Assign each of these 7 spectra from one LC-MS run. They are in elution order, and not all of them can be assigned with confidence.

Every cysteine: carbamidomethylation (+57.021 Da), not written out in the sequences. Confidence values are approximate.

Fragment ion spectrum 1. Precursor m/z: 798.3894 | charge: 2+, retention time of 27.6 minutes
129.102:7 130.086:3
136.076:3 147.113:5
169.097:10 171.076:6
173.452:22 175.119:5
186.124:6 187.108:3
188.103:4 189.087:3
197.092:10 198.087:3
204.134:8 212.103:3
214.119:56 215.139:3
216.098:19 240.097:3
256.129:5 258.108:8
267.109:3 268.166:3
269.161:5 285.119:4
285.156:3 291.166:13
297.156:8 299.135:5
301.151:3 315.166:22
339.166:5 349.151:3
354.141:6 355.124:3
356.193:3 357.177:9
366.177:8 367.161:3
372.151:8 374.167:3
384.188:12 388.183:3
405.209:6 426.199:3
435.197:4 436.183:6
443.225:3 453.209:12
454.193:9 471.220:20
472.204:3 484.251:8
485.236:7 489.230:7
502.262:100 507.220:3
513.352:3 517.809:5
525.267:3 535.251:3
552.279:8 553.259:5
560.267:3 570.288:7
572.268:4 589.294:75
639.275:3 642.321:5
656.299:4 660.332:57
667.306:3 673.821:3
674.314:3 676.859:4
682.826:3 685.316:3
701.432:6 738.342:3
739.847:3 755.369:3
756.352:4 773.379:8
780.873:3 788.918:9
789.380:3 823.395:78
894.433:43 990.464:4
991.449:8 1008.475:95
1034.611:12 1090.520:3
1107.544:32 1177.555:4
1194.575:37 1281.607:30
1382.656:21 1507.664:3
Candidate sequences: unidentified

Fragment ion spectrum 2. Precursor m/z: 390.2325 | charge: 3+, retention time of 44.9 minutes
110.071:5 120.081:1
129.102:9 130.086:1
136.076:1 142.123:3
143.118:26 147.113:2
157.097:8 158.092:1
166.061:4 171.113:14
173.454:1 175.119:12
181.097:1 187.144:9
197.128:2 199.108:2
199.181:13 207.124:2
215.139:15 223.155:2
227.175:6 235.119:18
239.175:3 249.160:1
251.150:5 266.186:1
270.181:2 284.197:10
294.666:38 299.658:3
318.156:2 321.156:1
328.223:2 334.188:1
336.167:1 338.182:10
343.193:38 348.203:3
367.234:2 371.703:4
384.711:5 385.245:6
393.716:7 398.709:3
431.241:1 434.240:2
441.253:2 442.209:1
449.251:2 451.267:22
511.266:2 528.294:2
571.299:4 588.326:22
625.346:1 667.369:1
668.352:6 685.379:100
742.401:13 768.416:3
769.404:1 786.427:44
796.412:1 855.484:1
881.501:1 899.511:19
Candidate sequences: {"VGLITPHLYR": "very high, 99%"}
Peaks accounted for: 110.071 imm(H), 129.102 a2+, 136.076 imm(Y), 143.118 internal-GL-CO, 157.097 b2+, 158.092 y1-NH3+, 171.113 internal-GL, 175.119 y1+, 181.097 internal-TP-H2O, 187.144 internal-IT-CO, 197.128 internal-IT-H2O, 199.108 internal-TP, 199.181 internal-LI-CO, 207.124 internal-PH-CO, 215.139 internal-IT, 223.155 internal-HL-CO, 227.175 internal-LI, 235.119 internal-PH, 251.150 internal-HL, 270.181 b3+, 284.197 internal-GLI, 294.666 y4++, 318.156 internal-TPH-H2O, 321.156 y2-NH3+, 328.223 internal-LIT, 336.167 internal-TPH, 338.182 y2+, 343.193 y5++, 348.203 internal-PHL, 384.711 y6-H2O++, 385.245 internal-GLIT, 393.716 y6++, 434.240 y3-NH3+, 441.253 y7-H2O++, 449.251 internal-ITPH, 451.267 y3+, 511.266 internal-PHLY, 571.299 y4-NH3+, 588.326 y4+, 668.352 y5-NH3+, 685.379 y5+, 768.416 y6-H2O+, 769.404 y6-NH3+, 786.427 y6+, 881.501 y7-H2O+, 899.511 y7+

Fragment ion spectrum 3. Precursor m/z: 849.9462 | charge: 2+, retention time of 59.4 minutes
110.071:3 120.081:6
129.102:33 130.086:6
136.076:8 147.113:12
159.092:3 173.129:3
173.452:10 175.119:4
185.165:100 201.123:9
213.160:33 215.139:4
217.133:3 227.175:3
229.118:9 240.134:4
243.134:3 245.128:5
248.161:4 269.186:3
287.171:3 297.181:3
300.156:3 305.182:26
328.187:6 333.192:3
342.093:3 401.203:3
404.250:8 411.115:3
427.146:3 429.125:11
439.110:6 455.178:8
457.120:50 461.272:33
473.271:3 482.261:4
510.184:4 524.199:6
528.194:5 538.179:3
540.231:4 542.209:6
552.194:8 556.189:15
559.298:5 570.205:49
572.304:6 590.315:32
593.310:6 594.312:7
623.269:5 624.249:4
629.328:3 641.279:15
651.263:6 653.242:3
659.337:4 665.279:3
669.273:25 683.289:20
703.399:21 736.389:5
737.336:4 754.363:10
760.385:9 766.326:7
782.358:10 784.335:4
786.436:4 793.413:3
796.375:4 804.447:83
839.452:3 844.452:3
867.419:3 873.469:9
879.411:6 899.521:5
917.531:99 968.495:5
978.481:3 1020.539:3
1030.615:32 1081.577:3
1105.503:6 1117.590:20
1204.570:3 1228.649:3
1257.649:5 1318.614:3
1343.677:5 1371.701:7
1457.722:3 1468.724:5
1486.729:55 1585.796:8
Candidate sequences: {"IVDN[Ammonia-loss]DEIITIEGVGTK": "low, 45%"}
Peaks accounted for: 129.102 y1-H2O+, 130.086 y1-NH3+, 147.113 y1+, 185.165 a2+, 213.160 b2+, 215.139 internal-IT, 227.175 internal-II, 243.134 internal-EI, 248.161 y2+, 287.171 y3-H2O+, 300.156 internal-IEG, 305.182 y3+, 328.187 b3+, 342.093 internal-N[Ammonia-loss]DE, 401.203 internal-TIEG, 404.250 y4+, 427.146 internal-VDN[Ammonia-loss]D, 455.178 internal-N[Ammonia-loss]DEI, 457.120 internal-DN[Ammonia-loss]DE, 461.272 y5+, 540.231 b5+, 572.304 y6-H2O+, 590.315 y6+, 629.328 y12-NH3++, 641.279 a6+, 651.263 b6-H2O+, 669.273 b6+, 703.399 y7+, 754.363 a7+, 782.358 b7+, 786.436 y8-H2O+, 804.447 y8+, 899.521 y9-H2O+, 917.531 y9+, 978.481 b9-H2O+, 1030.615 y10+, 1257.649 y12-NH3+, 1371.701 y13+, 1468.724 y14-H2O+, 1486.729 y14+, 1585.796 y15+

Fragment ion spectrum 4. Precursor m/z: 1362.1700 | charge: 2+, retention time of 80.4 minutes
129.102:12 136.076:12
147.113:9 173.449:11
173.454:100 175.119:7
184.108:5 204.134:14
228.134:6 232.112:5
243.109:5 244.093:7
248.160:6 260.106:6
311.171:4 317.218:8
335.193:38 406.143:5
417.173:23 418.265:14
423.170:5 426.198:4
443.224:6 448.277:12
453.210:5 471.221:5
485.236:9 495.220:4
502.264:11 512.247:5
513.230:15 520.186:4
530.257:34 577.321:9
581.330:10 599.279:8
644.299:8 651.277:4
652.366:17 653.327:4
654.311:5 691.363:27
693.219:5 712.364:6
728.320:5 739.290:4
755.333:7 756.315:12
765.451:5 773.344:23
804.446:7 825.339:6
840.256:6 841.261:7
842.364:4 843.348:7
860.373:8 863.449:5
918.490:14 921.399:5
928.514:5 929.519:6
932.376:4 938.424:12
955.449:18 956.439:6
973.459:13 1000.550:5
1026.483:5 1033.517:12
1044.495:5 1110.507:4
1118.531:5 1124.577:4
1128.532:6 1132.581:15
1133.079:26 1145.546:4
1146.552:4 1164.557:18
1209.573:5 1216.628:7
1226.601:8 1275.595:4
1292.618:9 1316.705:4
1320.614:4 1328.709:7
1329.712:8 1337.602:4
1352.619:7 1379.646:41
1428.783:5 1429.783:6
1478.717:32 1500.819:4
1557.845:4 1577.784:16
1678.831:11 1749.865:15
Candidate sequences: {"SSQNINESIATVVSQMDNINEISTK via the M+1 peak": "very high, 99%"}
Peaks accounted for: 129.102 y1-H2O+, 147.113 y1+, 228.134 internal-NI, 232.112 internal-QM-CO, 243.109 internal-QN, 244.093 internal-NE, 248.160 y2+, 260.106 internal-QM, 335.193 y3+, 417.173 b4+, 443.224 internal-SQNI, 448.277 y4+, 471.221 internal-NINE, 502.264 a5+, 512.247 b5-H2O+, 513.230 b5-NH3+, 530.257 b5+, 577.321 y5+, 644.299 b6+, 691.363 y6+, 755.333 b7-H2O+, 756.315 b7-NH3+, 773.344 b7+, 804.446 y7+, 842.364 b8-H2O+, 843.348 b8-NH3+, 860.373 b8+, 918.490 y8+, 955.449 b9-H2O+, 956.439 b9-NH3+, 973.459 b9+, 1026.483 b10-H2O+, 1033.517 y9+, 1044.495 b10+, 1145.546 b11+, 1146.552 y10-H2O+, 1164.557 y10+, 1226.601 b12-H2O+, 1275.595 y11-NH3+, 1292.618 y11+, 1379.646 y12+, 1478.717 y13+, 1577.784 y14+, 1678.831 y15+, 1749.865 y16+

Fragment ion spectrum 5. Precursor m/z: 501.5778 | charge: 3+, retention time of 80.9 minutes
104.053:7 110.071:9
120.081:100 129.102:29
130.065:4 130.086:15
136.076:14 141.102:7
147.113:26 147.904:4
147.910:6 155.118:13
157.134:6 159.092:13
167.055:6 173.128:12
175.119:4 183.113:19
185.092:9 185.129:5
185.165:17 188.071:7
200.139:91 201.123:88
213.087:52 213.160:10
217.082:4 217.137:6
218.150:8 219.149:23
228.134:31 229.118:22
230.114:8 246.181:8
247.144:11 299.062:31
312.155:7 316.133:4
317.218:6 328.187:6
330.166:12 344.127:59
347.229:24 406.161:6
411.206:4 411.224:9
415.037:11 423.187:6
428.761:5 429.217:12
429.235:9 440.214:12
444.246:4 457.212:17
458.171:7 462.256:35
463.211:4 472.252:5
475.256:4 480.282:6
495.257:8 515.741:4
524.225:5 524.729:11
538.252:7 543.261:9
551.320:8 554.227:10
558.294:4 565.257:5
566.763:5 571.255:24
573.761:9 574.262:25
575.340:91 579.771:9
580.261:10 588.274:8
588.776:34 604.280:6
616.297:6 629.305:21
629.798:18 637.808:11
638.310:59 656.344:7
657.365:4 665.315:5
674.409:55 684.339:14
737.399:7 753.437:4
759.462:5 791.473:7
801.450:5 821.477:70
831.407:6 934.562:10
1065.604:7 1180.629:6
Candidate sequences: {"DLVTGELWAYVAK with a calcium ion in place of two protons (+37.947 Da) (unlocalised)": "moderate, 75%"}
Peaks accounted for: 129.102 y1-H2O+, 130.086 y1-NH3+, 136.076 imm(Y), 147.113 y1+, 159.092 imm(W), 200.139 y2-H2O+, 201.123 a2+, 218.150 y2+, 229.118 b2+, 317.218 y3+, 328.187 b3+, 411.224 b4-H2O+, 429.235 b4+, 480.282 y4+, 551.320 y5+, 588.274 y10++, 637.808 y11++, 737.399 y6+

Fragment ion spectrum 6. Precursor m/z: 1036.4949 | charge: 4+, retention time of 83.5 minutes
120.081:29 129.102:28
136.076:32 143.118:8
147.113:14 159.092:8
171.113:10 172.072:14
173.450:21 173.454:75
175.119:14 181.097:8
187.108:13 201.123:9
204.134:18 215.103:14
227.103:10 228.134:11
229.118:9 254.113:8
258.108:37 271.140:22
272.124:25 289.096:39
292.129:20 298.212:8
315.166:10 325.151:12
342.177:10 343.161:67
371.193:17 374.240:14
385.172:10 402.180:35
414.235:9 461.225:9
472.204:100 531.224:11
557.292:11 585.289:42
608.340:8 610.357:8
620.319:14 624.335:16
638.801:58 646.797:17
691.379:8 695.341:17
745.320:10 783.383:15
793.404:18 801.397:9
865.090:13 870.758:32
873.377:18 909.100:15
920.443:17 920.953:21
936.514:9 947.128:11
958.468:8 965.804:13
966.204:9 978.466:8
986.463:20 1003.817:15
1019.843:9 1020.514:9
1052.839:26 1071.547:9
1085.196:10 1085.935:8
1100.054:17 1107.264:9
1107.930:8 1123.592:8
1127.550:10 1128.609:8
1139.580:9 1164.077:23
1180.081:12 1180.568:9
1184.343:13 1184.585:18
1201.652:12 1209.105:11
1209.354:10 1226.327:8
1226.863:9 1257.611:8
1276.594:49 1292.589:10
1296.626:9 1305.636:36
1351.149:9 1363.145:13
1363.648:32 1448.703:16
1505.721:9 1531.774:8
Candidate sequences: {"DVQEICQIFNGIDPADEGPKGW[Oxidation]APVLPMQHYSMGGIR via the M+1 peak": "high, 95%"}
Peaks accounted for: 120.081 imm(F), 136.076 imm(Y), 143.118 internal-GI-CO, 159.092 imm(W), 171.113 internal-GI, 172.072 internal-NG, 175.119 y1+, 187.108 a2+, 201.123 internal-ID-CO, 215.103 b2+, 228.134 internal-VQ, 229.118 internal-ID, 258.108 internal-QE, 289.096 internal-CQ, 315.166 a3+, 325.151 b3-H2O+, 343.161 b3+, 371.193 internal-QEI, 402.180 internal-ICQ, 472.204 b4+, 531.224 internal-QEIC, 557.292 a5+, 585.289 b5+, 620.319 y6+, 638.801 y11++, 695.341 y12++, 745.320 b6+, 783.383 y7+, 793.404 y14++, 870.758 y24+++, 873.377 b7+, 909.100 y25+++, 920.443 y8+, 920.953 y16-H2O++, 958.468 y17++, 965.804 y27+++, 986.463 b8+, 1003.817 y28+++, 1052.839 y29+++, 1164.077 y21++, 1276.594 y11+, 1296.626 y24-H2O++, 1305.636 y24++, 1363.145 y25++, 1363.648 y25++ M+1

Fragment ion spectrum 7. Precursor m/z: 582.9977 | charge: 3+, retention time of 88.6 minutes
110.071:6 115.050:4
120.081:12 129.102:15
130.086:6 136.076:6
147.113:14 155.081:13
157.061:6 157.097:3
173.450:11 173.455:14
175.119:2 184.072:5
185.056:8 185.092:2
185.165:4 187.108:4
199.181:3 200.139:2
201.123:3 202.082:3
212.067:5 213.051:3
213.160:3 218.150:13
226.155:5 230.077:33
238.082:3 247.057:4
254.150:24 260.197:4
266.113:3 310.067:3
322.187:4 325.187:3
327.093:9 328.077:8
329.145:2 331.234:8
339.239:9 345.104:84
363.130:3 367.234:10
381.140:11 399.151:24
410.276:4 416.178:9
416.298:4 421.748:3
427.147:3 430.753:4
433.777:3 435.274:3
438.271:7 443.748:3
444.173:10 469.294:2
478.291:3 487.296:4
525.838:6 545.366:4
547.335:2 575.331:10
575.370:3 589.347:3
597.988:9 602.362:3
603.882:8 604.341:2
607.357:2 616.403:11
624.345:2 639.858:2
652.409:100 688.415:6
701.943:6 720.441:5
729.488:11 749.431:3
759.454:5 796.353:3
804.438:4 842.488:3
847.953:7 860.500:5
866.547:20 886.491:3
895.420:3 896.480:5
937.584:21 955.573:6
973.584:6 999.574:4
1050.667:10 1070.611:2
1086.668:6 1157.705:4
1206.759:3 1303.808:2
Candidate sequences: {"NN[Deamidated]DVPGVIAHIATILAK": "moderate, 80%", "N[Deamidated]NDVPGVIAHIATILAK": "very low, 20%"}
The fragments leave the site open.
Peaks accounted for (best match): 110.071 imm(H), 129.102 y1-H2O+, 130.086 y1-NH3+, 147.113 y1+, 155.081 internal-PG, 157.097 internal-GV, 185.165 internal-VI-CO, 200.139 y2-H2O+, 201.123 y2-NH3+, 202.082 a2+, 212.067 b2-H2O+, 213.051 b2-NH3+, 213.160 internal-VI, 218.150 y2+, 230.077 b2+, 254.150 internal-VPG, 322.187 internal-IAH, 327.093 b3-H2O+, 328.077 b3-NH3+, 331.234 y3+, 345.104 b3+, 367.234 internal-PGVI, 416.178 a4+, 427.147 b4-NH3+, 433.777 y8++, 435.274 internal-IAHI, 438.271 internal-PGVIA, 444.173 b4+, 469.294 y9++, 525.838 y10++, 545.366 y5+, 575.331 internal-PGVIAH, 575.370 y11++, 603.882 y12++, 616.403 y6+, 652.409 y13++, 701.943 y14++, 729.488 y7+, 759.454 y15++, 866.547 y8+, 937.584 y9+, 1050.667 y10+, 1206.759 y12+, 1303.808 y13+

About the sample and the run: The study covers Sulfurospirillum multivorans and Sulfurospirillum cavolei NBRC 109482. Experimental condition: material: cells; extract: crude extract, short SDS gel cleanup. Digestion was done with trypsin. The peptide ions were fragmented by HCD; the mass spectrometer was Orbitrap Fusion.